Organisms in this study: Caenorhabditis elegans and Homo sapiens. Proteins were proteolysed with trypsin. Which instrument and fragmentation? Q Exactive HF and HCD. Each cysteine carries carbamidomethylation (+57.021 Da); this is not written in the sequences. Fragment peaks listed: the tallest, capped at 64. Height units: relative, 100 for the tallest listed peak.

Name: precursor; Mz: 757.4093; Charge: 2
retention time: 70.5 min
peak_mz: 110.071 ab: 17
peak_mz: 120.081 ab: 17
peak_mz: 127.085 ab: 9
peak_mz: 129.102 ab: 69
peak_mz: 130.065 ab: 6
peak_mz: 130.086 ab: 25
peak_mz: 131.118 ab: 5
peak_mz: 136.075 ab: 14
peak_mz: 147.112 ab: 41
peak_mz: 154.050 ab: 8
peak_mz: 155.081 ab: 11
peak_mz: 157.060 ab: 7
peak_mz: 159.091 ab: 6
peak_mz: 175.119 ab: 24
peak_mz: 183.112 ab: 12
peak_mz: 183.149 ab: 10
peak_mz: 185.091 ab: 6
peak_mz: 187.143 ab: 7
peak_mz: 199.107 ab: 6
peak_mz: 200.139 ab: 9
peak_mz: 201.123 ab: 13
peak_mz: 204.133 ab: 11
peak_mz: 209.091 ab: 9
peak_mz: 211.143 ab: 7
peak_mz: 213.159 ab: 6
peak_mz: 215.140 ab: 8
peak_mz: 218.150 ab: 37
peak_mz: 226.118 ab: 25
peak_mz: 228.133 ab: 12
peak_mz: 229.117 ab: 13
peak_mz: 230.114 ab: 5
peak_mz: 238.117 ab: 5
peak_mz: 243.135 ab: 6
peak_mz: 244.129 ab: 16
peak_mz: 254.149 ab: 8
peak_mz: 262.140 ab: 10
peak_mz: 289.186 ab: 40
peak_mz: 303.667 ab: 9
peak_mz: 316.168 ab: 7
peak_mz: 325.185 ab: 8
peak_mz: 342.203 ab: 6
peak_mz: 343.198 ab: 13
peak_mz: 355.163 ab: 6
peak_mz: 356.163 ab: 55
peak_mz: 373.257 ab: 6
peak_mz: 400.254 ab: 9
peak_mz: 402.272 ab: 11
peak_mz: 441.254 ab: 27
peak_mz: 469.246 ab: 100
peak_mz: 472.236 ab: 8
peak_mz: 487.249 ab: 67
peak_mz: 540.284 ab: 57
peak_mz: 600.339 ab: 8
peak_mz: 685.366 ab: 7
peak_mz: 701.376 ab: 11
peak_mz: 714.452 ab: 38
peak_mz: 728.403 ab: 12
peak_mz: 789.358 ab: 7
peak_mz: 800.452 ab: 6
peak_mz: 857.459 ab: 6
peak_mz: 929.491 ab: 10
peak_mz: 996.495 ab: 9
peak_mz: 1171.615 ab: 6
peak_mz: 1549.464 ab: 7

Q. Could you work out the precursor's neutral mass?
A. The m/z less the proton mass (1.00728), all multiplied by 2, is 1512.804 Da.

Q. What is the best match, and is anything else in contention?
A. DKVELEVTLPGEGK 99%

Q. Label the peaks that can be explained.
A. 147.112 -> y1, 204.133 -> y2, 487.249 -> y5, 600.339 -> y6, 701.376 -> y7, 800.452 -> y8, 929.491 -> y9, 1171.615 -> y11, 244.129 -> b2, 343.198 -> b3, 472.236 -> b4, 129.102 -> y1-H2O, 130.086 -> y1-NH3, 226.118 -> b2-H2O, 325.185 -> b3-H2O, 342.203 -> internal-VEL

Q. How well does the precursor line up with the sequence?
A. m/z calculated: 757.4090. Resulting error: +0.3 ppm.

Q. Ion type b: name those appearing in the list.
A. b2, b3 and b4.